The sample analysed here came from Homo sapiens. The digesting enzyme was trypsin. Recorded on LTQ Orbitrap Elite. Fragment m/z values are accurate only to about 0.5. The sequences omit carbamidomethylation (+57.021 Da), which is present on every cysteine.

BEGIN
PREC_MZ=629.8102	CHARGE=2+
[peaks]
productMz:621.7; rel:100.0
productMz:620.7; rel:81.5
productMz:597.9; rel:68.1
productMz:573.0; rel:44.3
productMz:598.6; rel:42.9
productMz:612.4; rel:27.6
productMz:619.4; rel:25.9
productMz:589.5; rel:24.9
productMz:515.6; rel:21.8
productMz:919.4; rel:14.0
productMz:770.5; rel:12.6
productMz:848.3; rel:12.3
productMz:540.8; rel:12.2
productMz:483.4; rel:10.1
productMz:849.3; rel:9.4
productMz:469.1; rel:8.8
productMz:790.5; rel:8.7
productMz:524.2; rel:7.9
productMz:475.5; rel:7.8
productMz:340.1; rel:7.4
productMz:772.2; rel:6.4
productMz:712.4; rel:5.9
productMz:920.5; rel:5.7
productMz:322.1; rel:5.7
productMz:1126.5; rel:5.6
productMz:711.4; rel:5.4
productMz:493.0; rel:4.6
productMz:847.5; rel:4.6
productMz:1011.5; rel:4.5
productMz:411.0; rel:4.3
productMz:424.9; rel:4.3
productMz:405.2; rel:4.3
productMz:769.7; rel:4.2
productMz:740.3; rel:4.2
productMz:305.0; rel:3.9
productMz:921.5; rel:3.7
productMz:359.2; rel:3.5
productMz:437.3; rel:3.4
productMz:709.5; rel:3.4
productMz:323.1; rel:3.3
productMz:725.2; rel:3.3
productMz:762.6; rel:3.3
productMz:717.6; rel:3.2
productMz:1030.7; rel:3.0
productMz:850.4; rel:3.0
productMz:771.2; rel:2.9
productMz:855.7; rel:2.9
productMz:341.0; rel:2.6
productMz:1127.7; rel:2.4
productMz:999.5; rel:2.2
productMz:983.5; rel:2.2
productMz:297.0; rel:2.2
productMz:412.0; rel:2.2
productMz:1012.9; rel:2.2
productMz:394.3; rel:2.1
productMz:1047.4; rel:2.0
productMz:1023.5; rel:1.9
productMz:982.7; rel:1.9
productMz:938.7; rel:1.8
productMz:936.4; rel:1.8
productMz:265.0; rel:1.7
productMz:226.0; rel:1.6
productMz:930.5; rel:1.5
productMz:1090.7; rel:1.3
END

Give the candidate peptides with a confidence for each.
1. NPQAHIEGNM[+15.9949]K[+4.0251]	99%

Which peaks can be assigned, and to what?
621.7 precursor-NH3^2
620.7 precursor-H2O^2
573.0 y10^2
919.4 y8
848.3 y7
469.1 y4
790.5 b7
524.2 y9^2
340.1 b3
920.5 y8 13C
322.1 b3-H2O
1126.5 y10-H2O
711.4 y6
847.5 b8
411.0 b4
1127.7 y10-H2O 13C

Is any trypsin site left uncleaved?
The peptide contains none.